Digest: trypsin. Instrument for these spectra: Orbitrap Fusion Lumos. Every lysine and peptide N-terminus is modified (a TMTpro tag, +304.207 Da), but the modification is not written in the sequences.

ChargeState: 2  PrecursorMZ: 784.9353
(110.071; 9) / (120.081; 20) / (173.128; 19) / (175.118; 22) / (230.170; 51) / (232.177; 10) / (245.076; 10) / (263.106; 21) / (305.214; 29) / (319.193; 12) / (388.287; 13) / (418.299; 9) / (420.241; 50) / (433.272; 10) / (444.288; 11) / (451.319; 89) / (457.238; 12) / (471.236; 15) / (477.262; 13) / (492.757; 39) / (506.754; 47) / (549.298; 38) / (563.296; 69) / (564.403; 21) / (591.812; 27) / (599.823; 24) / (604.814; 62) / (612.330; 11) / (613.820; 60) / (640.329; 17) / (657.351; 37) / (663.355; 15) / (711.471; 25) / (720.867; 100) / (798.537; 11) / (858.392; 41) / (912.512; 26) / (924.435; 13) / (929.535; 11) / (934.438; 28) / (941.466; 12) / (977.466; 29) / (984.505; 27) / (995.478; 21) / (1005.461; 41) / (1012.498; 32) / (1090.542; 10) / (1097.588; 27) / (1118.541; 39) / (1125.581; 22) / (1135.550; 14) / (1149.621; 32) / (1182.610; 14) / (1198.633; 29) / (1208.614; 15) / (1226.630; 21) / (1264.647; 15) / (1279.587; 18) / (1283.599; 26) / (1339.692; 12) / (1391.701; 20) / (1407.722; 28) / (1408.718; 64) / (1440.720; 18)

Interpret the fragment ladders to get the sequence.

Precursor record: m/z 784.9353 | charge 2+ | neutral mass 1567.856 Da.

y series, read from the C-terminus, beginning at water plus a proton (19.018):
y1 451.319: +432.301 = K(+304.21)
y2 564.403: +113.084 = L/I
y3 711.471: +147.068 = F
y? 929.535: +218.064 = a gap that could be A + M(+15.99), or M + S
y? 1149.621: +220.086 = a gap that could be G + Y
From the final y ion to the full peptide (MH+): 419.24 = D with the terminal +304.21

Series: b; read from: N-terminus; start: a proton (1.007):
b1 420.241: +419.234 = D with the terminal +304.21
b2 477.262: +57.021 = G
b3 640.329: +163.067 = Y
b? 858.392: +218.063 = a gap that could be A + M(+15.99), or M + S
b? 1005.461: +147.069 = F
b? 1118.541: +113.080 = L/I
From the last b ion to the whole peptide (MH+ - H2O): 432.31 = K(+304.21)

Partial sequence: DGY<218.063>FLK. Read L as L or I.

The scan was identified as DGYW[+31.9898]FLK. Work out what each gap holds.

218.063 Da is W[+31.9898], whose residues add up to 218.069.
Peptide mass: 1567.853 Da (calculated).

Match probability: 0.90
Marked peaks: Imm-F 120.081, tag ion 305.214, b(1) 420.241, y(1) 451.319, b(2) 477.262, y(2) 564.403, a(3) 612.330, b(3) 640.329, y(3) 711.471, b(4) 858.392, y(4)-NH3 912.512, y(4) 929.535, a(5) 977.466, b(5) 1005.461, b(6) 1118.541, y(6) 1149.621